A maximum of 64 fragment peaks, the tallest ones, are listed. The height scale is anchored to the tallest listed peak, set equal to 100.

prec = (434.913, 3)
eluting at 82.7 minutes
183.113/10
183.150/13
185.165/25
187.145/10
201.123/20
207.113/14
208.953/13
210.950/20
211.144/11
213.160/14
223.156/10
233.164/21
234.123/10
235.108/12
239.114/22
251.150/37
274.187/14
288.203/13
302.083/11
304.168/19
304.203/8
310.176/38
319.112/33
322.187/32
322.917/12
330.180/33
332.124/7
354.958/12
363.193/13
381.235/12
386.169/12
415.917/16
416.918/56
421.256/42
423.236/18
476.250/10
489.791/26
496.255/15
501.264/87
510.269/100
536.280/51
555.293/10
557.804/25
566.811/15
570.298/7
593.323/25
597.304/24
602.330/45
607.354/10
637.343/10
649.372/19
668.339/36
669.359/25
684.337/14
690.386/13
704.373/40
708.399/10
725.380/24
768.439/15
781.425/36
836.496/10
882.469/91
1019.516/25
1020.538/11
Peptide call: VAIHTLATWYK
Chance of being right: 0.99
Formula: C63H95N15O15 | Share of listed intensity explained: 47% | Bond coverage: 9 of 10 | From protein: Protein O-GlcNAcase (OGA, O60502) | Measured neutral mass: 1301.717 Da | Residues whose order the peaks leave open: Y10-K11
Marked peaks: 223.156 int IH-CO, 239.114 int HT, 251.150 int IH, 310.176 y2, 322.187 int AIH, 421.256 b4, 423.236 int AIHT, 496.255 y3, 501.264 y8-H2O++, 510.269 y8++, 557.804 y9-H2O++, 566.811 y9++, 593.323 y10-H2O++, 597.304 y4, 602.330 y10++, 668.339 y5, 781.425 y6, 882.469 y7

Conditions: Sampled organism(s): Homo sapiens. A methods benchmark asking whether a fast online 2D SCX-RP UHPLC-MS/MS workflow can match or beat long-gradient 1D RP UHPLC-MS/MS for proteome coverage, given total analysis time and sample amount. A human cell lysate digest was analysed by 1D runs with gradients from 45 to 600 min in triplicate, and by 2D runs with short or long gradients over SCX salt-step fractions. Conditions of this sample: run type: fraction series; material: cell lysate tryptic digest; method: 2D SCX-RP UHPLC-MS/MS, long gradients; fraction: SCX 100 mM salt step. The spectra were recorded with HCD fragmentation.